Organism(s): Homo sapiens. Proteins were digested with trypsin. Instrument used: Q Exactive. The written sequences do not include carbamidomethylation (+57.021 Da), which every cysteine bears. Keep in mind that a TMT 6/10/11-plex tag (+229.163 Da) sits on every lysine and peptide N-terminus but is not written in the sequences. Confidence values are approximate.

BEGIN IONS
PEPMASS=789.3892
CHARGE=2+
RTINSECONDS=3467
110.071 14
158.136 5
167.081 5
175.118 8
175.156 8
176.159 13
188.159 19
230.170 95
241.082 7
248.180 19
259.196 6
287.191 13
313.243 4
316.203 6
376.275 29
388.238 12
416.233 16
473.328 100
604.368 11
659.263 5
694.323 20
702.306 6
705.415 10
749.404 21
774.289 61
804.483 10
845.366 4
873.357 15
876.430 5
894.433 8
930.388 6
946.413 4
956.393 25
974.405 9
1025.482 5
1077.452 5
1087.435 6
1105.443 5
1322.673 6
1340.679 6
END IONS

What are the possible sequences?
GEY[Phospho]DVTMPK, 99%

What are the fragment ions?
y2 473.328; whole tag 230.170; b4 774.289; y1 376.275; b6-H2O 956.393; b2 416.233; b5 873.357; b1 287.191; a2 388.238; y3 604.368; y5 804.483; y4 705.415; b6 974.405; b7-H2O 1087.435; a1 259.196; b3 659.263; a7 1077.452; b7 1105.443; a5 845.366; a6 946.413

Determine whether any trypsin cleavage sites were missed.
No missed cleavages.

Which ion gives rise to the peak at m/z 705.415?
The ion y4 gives the peak at m/z 705.415; it corresponds to the last 4 residues (TMPK), charge 1+.

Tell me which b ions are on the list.
b1, b2, b3, b4, b5, b6 and b7.

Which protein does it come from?
Neuroblast differentiation-associated protein AHNAK (AHNAK, Q09666), residues 834 to 842.